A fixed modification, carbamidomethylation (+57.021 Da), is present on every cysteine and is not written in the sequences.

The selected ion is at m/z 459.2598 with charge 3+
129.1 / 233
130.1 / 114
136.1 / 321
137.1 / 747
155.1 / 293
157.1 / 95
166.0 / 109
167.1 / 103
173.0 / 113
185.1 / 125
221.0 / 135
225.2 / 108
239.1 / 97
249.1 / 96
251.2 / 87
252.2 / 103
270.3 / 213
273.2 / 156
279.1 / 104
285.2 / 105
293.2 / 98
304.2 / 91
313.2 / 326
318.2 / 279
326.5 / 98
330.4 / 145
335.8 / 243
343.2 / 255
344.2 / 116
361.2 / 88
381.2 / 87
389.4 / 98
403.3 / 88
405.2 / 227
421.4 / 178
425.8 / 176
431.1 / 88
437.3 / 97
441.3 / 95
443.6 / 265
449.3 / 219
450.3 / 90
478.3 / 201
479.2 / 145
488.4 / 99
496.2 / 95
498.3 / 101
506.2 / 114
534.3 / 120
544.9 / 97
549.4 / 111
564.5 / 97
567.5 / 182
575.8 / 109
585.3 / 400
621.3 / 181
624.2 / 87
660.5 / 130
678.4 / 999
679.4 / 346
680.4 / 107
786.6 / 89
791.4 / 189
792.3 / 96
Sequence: K[Label:13C(6)15N(2)]K[Label:13C(6)15N(2)]PSGALGSESYK[Label:13C(6)15N(2)] 0.99
Backbone bonds with an ion: 8 of 12
Species: Homo sapiens
Neutral mass: 1374.758 Da
Order not fixed by the main ion series: P3-A6
Interpreted peaks:
129.1 / 233 [unknown]
130.1 / 114 [unknown]
136.1 / 321 [imm Y]
137.1 / 747 [y1-H2O or b2^2]
155.1 / 293 [y1]
157.1 / 95 [unknown]
166.0 / 109 [unknown]
167.1 / 103 [unknown]
173.0 / 113 [unknown]
185.1 / 125 [unknown]
221.0 / 135 [unknown]
225.2 / 108 [unknown]
239.1 / 97 [unknown]
249.1 / 96 [unknown]
251.2 / 87 [unknown]
252.2 / 103 [unknown]
270.3 / 213 [unknown]
273.2 / 156 [b2]
279.1 / 104 [unknown]
285.2 / 105 [unknown]
293.2 / 98 [b6^2]
304.2 / 91 [unknown]
313.2 / 326 [unknown]
318.2 / 279 [y2]
326.5 / 98 [unknown]
330.4 / 145 [unknown]
335.8 / 243 [unknown]
343.2 / 255 [unknown]
344.2 / 116 [unknown]
361.2 / 88 [unknown]
381.2 / 87 [unknown]
389.4 / 98 [unknown]
403.3 / 88 [unknown]
405.2 / 227 [y3]
421.4 / 178 [unknown]
425.8 / 176 [unknown]
431.1 / 88 [unknown]
437.3 / 97 [unknown]
441.3 / 95 [unknown]
443.6 / 265 [unknown]
449.3 / 219 [unknown]
450.3 / 90 [unknown]
478.3 / 201 [unknown]
479.2 / 145 [unknown]
488.4 / 99 [unknown]
496.2 / 95 [unknown]
498.3 / 101 [unknown]
506.2 / 114 [unknown]
534.3 / 120 [y4]
544.9 / 97 [unknown]
549.4 / 111 [unknown]
564.5 / 97 [unknown]
567.5 / 182 [unknown]
575.8 / 109 [unknown]
585.3 / 400 [b6]
621.3 / 181 [y5]
624.2 / 87 [unknown]
660.5 / 130 [unknown]
678.4 / 999 [y6]
679.4 / 346 [y6 iso1]
680.4 / 107 [unknown]
786.6 / 89 [unknown]
791.4 / 189 [y7]
792.3 / 96 [y7 iso1]

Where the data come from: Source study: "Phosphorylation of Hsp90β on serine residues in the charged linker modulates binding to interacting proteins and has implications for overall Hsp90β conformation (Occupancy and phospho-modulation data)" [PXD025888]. Sample species: Homo sapiens. The experiment used Orbitrap Fusion as its mass spectrometer. Fragment m/z values are accurate only to about 0.5.